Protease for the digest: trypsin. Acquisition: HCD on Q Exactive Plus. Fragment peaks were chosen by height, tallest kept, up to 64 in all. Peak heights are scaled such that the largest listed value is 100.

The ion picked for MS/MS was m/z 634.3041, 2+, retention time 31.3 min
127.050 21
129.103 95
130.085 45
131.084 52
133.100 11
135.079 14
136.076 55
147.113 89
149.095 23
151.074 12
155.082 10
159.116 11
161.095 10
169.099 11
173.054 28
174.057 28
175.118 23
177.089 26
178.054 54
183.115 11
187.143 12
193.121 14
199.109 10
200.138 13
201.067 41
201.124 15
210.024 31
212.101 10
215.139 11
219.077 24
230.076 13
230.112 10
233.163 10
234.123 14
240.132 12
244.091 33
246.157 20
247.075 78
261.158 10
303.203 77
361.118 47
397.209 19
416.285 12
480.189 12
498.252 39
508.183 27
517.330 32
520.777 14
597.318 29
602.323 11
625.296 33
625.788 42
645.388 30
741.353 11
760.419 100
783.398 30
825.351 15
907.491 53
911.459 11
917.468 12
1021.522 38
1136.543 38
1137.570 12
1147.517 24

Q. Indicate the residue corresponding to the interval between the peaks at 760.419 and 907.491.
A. The match is phenylalanine (F): gap 147.072, residue mass 147.068.

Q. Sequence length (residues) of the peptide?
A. 11 residues.

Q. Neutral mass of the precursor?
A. That works out to 1266.594 Da: (m/z − 1.00728) × 2.

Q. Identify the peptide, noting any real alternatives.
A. MDNFDQTIGVK
Probability: 99%
Also possible: none found

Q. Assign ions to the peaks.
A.
| m/z | ion |
|---|---|
| 147.11 | y1 |
| 303.20 | y3 |
| 416.29 | y4 |
| 517.33 | y5 |
| 645.39 | y6 |
| 760.42 | y7 |
| 907.49 | y8 |
| 1021.52 | y9 |
| 1136.54 | y10 |
| 247.08 | b2 |
| 361.12 | b3 |
| 508.18 | b4 |
| 129.10 | y1-H2O |
| 130.09 | y1-NH3 |
| 219.08 | a2 |
| 480.19 | a4 |
| 625.30 | prec-H2O^2 |
| 625.79 | prec-NH3^2 |
| 187.14 | int(TI-CO) |
| 212.10 | int(QT-H2O) |
| 215.14 | int(TI) |
| 230.08 | int(DN) |
| 230.11 | int(QT) |
Probable co-eluting peptide: GDADQWVTSYK/2 at m/z 635.29, with b2 173.05, b3 244.09, y3 397.21, y4 498.25, y6 783.40, y7 911.46